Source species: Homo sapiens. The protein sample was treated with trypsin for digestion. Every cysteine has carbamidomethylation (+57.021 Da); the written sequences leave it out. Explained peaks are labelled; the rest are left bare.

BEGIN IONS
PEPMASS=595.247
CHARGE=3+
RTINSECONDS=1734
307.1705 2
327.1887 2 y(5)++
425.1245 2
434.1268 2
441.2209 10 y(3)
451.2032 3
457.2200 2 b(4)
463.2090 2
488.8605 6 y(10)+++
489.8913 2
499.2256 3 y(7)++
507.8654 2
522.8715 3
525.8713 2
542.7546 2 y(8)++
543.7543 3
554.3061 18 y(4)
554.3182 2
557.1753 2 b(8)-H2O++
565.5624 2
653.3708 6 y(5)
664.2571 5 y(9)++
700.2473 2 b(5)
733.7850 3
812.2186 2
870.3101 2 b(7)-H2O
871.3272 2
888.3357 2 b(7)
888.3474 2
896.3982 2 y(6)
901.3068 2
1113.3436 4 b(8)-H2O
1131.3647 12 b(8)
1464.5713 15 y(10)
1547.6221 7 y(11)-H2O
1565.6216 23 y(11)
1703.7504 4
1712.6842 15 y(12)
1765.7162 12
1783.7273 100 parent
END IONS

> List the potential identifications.
AFTHY(ph)STY(ph)VLHER
Probability correct: 0.99
Other contenders: n/a